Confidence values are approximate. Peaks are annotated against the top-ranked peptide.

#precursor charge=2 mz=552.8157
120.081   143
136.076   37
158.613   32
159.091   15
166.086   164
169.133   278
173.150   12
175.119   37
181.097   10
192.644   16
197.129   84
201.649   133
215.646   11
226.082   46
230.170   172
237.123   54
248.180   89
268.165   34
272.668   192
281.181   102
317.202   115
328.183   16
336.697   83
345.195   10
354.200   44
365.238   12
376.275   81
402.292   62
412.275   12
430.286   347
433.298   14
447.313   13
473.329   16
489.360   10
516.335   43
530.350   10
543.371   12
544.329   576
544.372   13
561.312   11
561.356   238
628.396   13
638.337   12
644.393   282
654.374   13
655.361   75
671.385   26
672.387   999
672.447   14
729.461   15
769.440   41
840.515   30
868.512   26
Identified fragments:
| m/z | ion |
|---|---|
| 672.39 | b4 |
| 544.33 | b3 |
| 430.29 | b2 |
| 644.39 | a4 |
| 169.13 | internal PV-CO |
| 230.17 | cleaved tag |
| 166.09 | y1 |
| 120.08 | imm(F) |
| 317.20 | b1 |
| 197.13 | internal PV |
| 655.36 | b4-NH3 |
| 402.29 | a2 |
| 237.12 | y2 |
| 516.34 | a3 |
| 769.44 | b5 |
| 268.17 | internal PVA |
| 840.52 | a6 |
| 868.51 | b6 |
| 654.37 | b4-H2O |
| 412.28 | b2-H2O |
Possible identities:
#1 [TMT6plex]-SINQPVAF, 0.99
PTMs: a TMT 6/10/11-plex tag on the N-terminus
Formula: C48[13C]4H82N11[15N]O14
Calculated mass: 1103.6178 Da
Error: -0.9 ppm
Explained intensity: 72%
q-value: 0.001
Protein match: SRA stem-loop-interacting RNA-binding protein, mitochondrial (SLIRP, Q9GZT3)
Species: Homo sapiens
Precursor neutral mass: 1103.617 Da
Cleavage: one end was not made by the enzyme

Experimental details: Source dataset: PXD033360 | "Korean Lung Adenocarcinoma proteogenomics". Species of origin: Homo sapiens. The sample: material: lung tissue; clinical group: never-smoker lung adenocarcinoma without EGFR or ALK alteration; extract: tryptic peptides, high-pH reversed-phase fraction, global proteome; fraction: 18. Enzyme used for proteolysis: trypsin. Run on Q Exactive, fragmented with HCD.